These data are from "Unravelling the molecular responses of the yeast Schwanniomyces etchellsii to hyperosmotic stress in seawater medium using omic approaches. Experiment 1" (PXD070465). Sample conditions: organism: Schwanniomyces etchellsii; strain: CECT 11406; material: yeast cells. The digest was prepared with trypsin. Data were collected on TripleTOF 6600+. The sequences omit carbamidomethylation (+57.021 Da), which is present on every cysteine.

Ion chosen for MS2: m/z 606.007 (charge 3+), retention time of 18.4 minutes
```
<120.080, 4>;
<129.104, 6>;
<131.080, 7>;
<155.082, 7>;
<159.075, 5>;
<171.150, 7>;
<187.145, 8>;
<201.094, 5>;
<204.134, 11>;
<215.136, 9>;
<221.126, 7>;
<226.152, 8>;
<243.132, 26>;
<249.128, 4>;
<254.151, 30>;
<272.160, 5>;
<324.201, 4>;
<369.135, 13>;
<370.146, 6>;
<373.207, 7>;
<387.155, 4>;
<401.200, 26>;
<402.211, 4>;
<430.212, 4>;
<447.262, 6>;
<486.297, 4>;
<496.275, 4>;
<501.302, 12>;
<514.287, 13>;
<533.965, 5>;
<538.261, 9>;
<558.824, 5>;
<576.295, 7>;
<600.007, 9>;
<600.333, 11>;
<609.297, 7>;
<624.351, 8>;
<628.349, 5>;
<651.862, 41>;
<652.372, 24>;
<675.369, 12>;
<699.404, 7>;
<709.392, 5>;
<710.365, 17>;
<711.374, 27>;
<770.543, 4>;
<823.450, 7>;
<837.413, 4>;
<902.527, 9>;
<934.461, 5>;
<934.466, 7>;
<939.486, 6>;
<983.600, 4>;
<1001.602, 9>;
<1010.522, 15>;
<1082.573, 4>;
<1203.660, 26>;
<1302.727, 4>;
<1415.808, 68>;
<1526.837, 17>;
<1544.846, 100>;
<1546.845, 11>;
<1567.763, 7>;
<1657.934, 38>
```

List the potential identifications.
GTIEIVSDVKVVEKDGK
P(correct): 99%
Runners-up: none in contention

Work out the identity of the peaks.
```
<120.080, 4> [unassigned];
<129.104, 6> [unassigned];
<131.080, 7> [a2];
<155.082, 7> [unassigned];
<159.075, 5> [b2];
<171.150, 7> [unassigned];
<187.145, 8> [unassigned];
<201.094, 5> [unassigned];
<204.134, 11> [y2];
<215.136, 9> [unassigned];
<221.126, 7> [unassigned];
<226.152, 8> [unassigned];
<243.132, 26> [internal IE];
<249.128, 4> [unassigned];
<254.151, 30> [b3-18];
<272.160, 5> [b3];
<324.201, 4> [unassigned];
<369.135, 13> [unassigned];
<370.146, 6> [unassigned];
<373.207, 7> [a4];
<387.155, 4> [unassigned];
<401.200, 26> [b4];
<402.211, 4> [unassigned];
<430.212, 4> [unassigned];
<447.262, 6> [y4];
<486.297, 4> [unassigned];
<496.275, 4> [b5-18];
<501.302, 12> [y9^2];
<514.287, 13> [b5];
<533.965, 5> [unassigned];
<538.261, 9> [unassigned];
<558.824, 5> [y10^2];
<576.295, 7> [y5];
<600.007, 9> [precursor-18^3];
<600.333, 11> [precursor-17^3];
<609.297, 7> [unassigned];
<624.351, 8> [unassigned];
<628.349, 5> [unassigned];
<651.862, 41> [y12^2];
<652.372, 24> [unassigned];
<675.369, 12> [y6];
<699.404, 7> [y13-18^2];
<709.392, 5> [unassigned];
<710.365, 17> [unassigned];
<711.374, 27> [unassigned];
<770.543, 4> [unassigned];
<823.450, 7> [unassigned];
<837.413, 4> [unassigned];
<902.527, 9> [y8];
<934.461, 5> [unassigned];
<934.466, 7> [unassigned];
<939.486, 6> [unassigned];
<983.600, 4> [y9-18];
<1001.602, 9> [y9];
<1010.522, 15> [unassigned];
<1082.573, 4> [unassigned];
<1203.660, 26> [y11];
<1302.727, 4> [y12];
<1415.808, 68> [y13];
<1526.837, 17> [y14-18];
<1544.846, 100> [y14];
<1546.845, 11> [unassigned];
<1567.763, 7> [unassigned];
<1657.934, 38> [y15]
```
Probably co-isolated: FTGEYKGVPEVAAEYR [z=3] - y4 538.261, y5 609.297, y7 837.413, y8 934.461